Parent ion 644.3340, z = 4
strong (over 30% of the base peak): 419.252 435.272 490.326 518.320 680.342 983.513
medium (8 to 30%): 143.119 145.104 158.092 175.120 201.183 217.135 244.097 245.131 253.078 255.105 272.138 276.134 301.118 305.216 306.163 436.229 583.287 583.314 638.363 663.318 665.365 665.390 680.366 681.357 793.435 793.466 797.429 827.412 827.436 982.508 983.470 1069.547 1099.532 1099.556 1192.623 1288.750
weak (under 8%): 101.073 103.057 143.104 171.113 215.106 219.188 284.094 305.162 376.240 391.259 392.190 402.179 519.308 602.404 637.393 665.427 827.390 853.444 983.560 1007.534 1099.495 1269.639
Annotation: 175.12 is y1+, 436.23 is y3+, 583.29 is y4+, 680.34 is y5+, 827.41 is y6+, 1099.53 is y9+, 1269.64 is y11+, 419.25 is b1+, 518.32 is b2+, 665.39 is b3+, 793.47 is b4+, 1007.53 is b6+, 1192.62 is b8+, 158.09 is y1-NH3+, 272.14 is y2-NH3+, 663.32 is y5-NH3+, 1069.55 is y19-H2O++, 391.26 is a1+, 490.33 is a2+, 637.39 is a3+, 143.12 is internal GL-CO, 171.11 is internal GL, 276.13 is internal FQ
Candidates:
1) [iTRAQ8plex]-NVFQVDQGLGIGSQFPFFNR: firm, 99%
PTMs: an iTRAQ 8-plex tag on the N-terminus
Elemental formula: C112[13C]7H176N31[15N]O32
Intensity explained: 51%
Backbone bonds with an ion: 13 of 19
Neutral mass: 2573.307 Da
Order not shown by the fragments: V5-D6, Q7-G8, G10-I11, G12-Q14, F18-N19

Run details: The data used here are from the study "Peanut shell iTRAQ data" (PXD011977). Derived from Arachis hypogaea. Experimental condition: run type: fraction series; material: shell; extract: high-pH reversed-phase peptide fraction; itraq channels: mixed treatment conditions. Peptides were produced with trypsin as the protease. Mass spectrometer: TripleTOF 5600.